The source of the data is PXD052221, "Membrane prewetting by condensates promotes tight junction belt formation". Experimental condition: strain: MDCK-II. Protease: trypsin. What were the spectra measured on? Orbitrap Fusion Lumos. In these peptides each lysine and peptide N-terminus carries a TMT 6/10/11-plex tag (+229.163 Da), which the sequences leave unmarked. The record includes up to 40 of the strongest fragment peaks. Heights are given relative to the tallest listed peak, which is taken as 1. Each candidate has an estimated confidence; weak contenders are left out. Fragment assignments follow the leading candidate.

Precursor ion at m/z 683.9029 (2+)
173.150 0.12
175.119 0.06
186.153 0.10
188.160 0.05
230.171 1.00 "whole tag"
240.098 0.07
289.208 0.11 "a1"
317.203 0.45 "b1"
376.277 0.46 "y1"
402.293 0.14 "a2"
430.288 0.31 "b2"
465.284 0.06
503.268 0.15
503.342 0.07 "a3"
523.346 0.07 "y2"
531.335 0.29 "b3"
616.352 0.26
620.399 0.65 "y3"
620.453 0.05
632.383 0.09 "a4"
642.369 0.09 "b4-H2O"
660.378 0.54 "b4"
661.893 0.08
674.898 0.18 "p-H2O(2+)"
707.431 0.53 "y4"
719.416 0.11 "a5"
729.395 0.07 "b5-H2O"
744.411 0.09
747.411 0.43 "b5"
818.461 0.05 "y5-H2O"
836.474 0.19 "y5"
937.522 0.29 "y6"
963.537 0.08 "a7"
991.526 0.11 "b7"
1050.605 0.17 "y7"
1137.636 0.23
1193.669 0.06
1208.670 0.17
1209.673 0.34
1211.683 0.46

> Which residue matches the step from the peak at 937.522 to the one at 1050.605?
That is a gap of 113.083, so it matches leucine or isoleucine (L/I) (residue mass 113.084).

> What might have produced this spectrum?
SLTESPFK (99%)

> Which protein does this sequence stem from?
Nuclear pore complex protein Nup98-Nup96 (CHRNA10, A0A8C0THN7), residues 1188 to 1195.